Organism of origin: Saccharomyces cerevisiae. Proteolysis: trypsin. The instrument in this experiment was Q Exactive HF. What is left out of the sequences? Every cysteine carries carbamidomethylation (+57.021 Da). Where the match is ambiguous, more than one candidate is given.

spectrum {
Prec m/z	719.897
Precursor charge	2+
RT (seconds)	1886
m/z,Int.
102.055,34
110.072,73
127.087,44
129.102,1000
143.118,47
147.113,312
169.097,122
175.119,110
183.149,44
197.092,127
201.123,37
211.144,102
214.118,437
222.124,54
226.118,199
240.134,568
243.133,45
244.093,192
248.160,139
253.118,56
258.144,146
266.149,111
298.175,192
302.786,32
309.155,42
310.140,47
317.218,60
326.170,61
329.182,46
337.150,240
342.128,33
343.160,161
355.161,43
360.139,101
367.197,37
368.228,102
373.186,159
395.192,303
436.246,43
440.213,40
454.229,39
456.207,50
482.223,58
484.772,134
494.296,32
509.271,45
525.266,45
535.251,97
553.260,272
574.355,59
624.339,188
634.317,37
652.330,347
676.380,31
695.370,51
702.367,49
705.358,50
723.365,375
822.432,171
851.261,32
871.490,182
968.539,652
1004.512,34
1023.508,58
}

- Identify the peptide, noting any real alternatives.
  VNEKPPAESAVAVK
Confidence in the match: 0.99
Competing matches: none close

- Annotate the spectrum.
  * 102.055 = Imm-E
* 129.102 = y1-H2O
* 147.113 = y1
* 197.092 = b2-NH3
* 214.118 = b2
* 240.134 = SAV-H2O internal
* 258.144 = SAV internal
* 266.149 = PPA internal
* 317.218 = y3
* 329.182 = SAVA internal
* 343.160 = b3
* 395.192 = PPAE internal
* 436.246 = y9^2
* 454.229 = b4-NH3
* 456.207 = PAESA internal
* 482.223 = PPAES internal
* 484.772 = y10^2
* 553.260 = PPAESA internal
* 574.355 = y6
* 871.490 = y9
* 968.539 = y10
* 1023.508 = b10